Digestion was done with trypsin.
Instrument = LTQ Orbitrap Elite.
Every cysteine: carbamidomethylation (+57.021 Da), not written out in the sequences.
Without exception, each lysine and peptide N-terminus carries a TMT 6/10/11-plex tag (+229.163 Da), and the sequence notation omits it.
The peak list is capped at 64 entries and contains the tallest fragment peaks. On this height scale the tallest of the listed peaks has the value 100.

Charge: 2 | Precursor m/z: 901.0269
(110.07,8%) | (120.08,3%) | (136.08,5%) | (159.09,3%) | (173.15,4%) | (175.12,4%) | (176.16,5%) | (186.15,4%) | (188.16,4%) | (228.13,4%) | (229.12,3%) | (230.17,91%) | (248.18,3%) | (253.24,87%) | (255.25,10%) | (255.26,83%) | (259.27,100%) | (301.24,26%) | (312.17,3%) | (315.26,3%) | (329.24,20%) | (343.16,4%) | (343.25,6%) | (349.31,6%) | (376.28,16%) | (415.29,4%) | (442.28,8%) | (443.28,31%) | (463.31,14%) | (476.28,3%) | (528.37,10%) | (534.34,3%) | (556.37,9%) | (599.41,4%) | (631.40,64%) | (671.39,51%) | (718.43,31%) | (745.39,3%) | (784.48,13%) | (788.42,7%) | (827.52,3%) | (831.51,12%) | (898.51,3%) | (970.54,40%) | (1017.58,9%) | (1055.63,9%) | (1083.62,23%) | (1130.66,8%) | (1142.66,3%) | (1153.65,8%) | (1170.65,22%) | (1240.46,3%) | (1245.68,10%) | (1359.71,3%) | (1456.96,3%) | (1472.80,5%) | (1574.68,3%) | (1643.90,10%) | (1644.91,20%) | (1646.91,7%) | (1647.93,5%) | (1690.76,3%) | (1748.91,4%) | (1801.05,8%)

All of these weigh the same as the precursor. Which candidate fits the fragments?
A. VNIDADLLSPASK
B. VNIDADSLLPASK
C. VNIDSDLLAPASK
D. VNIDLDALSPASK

Option D: VNIDLDALSPASK. Count the b and y ions that match: 16 for A, 12 for B, 12 for C and 18 for D.

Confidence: very strong
Peak annotations: 228.13: int. NI, 229.12: int. ID, 230.17: tag ion, 301.24: a1, 329.24: b1, 343.16: int. NID, 376.28: y1, 415.29: a2, 443.28: b2, 463.31: y2, 528.37: a3, 534.34: y3, 556.37: b3, 631.40: y4, 671.39: b4, 718.43: y5, 784.48: b5, 831.51: y6, 970.54: b7, 1017.58: y8, 1055.63: a8, 1083.62: b8, 1130.66: y9, 1142.66: a9, 1170.65: b9, 1245.68: y10, 1472.80: y12, 1801.05: precursor